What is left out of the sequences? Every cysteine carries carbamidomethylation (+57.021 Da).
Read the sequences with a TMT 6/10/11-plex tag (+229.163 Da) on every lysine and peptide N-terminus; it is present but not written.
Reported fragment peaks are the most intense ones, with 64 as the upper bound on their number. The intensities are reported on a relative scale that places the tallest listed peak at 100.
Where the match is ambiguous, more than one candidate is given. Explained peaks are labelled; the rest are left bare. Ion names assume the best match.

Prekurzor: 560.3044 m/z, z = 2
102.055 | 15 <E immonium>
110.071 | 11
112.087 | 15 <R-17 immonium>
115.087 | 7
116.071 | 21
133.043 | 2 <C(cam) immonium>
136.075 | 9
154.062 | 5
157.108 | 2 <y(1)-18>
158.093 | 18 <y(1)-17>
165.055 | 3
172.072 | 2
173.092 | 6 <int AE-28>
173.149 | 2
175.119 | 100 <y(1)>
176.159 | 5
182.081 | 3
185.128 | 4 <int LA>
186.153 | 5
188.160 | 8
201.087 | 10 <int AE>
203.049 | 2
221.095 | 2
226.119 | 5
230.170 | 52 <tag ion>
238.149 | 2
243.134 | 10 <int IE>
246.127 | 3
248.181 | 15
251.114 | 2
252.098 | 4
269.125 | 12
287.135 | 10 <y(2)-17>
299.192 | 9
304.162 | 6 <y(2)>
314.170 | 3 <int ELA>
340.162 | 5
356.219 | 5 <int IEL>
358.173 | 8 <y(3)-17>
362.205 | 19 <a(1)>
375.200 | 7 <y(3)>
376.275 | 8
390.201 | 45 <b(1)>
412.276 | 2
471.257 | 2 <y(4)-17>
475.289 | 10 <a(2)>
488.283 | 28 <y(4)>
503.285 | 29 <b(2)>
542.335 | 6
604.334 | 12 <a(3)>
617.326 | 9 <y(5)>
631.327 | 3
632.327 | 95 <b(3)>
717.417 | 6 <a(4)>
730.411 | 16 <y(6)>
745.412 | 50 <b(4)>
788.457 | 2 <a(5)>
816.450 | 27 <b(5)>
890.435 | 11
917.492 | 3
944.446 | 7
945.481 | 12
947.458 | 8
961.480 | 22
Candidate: CIELAER
How sure: 0.99
Other contenders: n/a
PTMs: only the fixed ones; Molecular formula: C44[13C]4H83N12[15N]O15S; Error: -1.3 ppm; Matched intensity: 73%; Cleavages seen: 6 of 6; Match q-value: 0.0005; Neutral mass: 1118.594 Da; Residues whose order the peaks leave open: none

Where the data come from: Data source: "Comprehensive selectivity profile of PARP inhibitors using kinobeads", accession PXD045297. Material from Homo sapiens was analysed. The sample was digested using trypsin.